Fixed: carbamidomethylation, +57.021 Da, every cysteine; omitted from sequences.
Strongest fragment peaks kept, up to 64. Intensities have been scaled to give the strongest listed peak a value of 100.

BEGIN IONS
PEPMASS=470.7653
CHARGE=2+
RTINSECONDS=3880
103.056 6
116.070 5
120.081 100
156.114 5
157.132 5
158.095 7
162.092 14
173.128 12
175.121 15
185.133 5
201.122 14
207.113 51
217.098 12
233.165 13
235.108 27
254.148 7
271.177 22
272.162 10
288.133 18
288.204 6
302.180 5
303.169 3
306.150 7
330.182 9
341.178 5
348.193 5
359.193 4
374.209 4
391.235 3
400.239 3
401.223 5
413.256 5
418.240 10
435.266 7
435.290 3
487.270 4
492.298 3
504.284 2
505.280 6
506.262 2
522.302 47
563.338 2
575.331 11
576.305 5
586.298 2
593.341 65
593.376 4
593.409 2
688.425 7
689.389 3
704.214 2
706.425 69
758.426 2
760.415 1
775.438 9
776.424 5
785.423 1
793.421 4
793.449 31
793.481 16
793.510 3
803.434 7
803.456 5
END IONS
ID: FSLASFLR
Match confidence: almost certain
Other possibilities: none in contention
Mods: none; Molecular formula: C45H69N11O11; Theoretical neutral mass: 939.5178 Da; Error: -1.9 ppm; Bond coverage: 7 of 7; Protein match: Cytoplasmic dynein 2 heavy chain 1 (Dync2h1, Q45VK7); Taxon: Mus musculus; Precursor neutral mass: 939.516 Da
Fragment matches:
120.081,F immonium
158.095,y1-NH3
173.128,int. SL-CO
175.121,y1
201.122,int. SL
207.113,a2
217.098,b2-H2O
235.108,b2
254.148,int. SLA-H2O
271.177,y2-NH3
272.162,int. SLA
288.204,y2
330.182,b3-H2O
348.193,b3
359.193,int. SLAS
401.223,b4-H2O
418.240,y3-NH3
435.266,y3
504.284,y4-H2O
505.280,y4-NH3
506.262,b5
522.302,y4
575.331,y5-H2O
576.305,y5-NH3
593.341,y5
688.425,y6-H2O
689.389,y6-NH3
706.425,y6
775.438,y7-H2O
776.424,y7-NH3
793.449,y7

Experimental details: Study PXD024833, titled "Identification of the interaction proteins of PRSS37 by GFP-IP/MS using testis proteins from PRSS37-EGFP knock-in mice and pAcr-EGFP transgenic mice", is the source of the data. The sample originates from Mus musculus. Recorded for this sample: material: testis; genotype: PRSS37-EGFP knock-in heterozygous; extract: anti-GFP immunoprecipitation. Enzyme used for proteolysis: trypsin. Instrument: TripleTOF 5600.